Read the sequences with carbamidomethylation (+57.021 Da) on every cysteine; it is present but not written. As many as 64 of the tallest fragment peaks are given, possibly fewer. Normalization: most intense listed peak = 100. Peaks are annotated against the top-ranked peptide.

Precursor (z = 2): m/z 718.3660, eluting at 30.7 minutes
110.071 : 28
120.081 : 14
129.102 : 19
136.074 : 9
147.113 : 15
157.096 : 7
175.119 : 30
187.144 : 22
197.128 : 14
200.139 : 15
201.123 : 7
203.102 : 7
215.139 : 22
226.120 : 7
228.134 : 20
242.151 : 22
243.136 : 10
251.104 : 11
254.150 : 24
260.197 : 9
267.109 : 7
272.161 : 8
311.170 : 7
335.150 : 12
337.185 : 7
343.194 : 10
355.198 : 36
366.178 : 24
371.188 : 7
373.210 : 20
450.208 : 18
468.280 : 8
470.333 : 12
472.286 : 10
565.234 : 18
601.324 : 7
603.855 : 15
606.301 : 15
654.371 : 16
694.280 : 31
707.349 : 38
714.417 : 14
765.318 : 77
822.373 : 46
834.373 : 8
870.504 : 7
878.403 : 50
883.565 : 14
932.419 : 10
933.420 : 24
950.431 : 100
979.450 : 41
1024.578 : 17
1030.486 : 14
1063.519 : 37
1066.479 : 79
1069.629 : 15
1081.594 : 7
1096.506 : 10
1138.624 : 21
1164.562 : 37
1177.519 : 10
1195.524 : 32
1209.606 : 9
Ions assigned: 175.12: y1+ | 450.21: y4+ | 606.30: y6+ | 707.35: y7+ | 822.37: y8+ | 950.43: y9+ | 1063.52: y10+ | 1164.56: y11+ | 272.16: b3+ | 373.21: b4+ | 932.42: y9-H2O+ | 933.42: y9-NH3+ | 254.15: b3-H2O+ | 355.20: b4-H2O+ | 468.28: b5-H2O+ | 343.19: internal TIQ
Top hit: GTITIQDTGVGMSR 99%
Modifications: none | Chemical formula: C58H102N18O22S | Share of listed intensity explained: 35% | Backbone bonds with an ion: 8 of 13 | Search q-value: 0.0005 | Protein: Heat shock protein 75 kDa, mitochondrial (TRAP1, Q2TBI4) | Position in protein: 151-164 | Neutral mass: 1434.717 Da | Order taken from the database: G1-I3, G9-V10, G11-S13
Probably co-isolated: AGLESTLAETECR, charge 2, m/z 718.83; its peaks: 242.15: b3+ | 335.15: y2+ | 371.19: b4+ | 565.23: y4+ | 694.28: y5+ | 765.32: y6+ | 878.40: y7+ | 979.45: y8+ | 1066.48: y9+ | 1195.52: y10+

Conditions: Source organism: Bos taurus. Sample details: strain: Holstein; material: rumen epithelium. The protease here was trypsin. MS instrument: Q Exactive HF | fragmentation: HCD.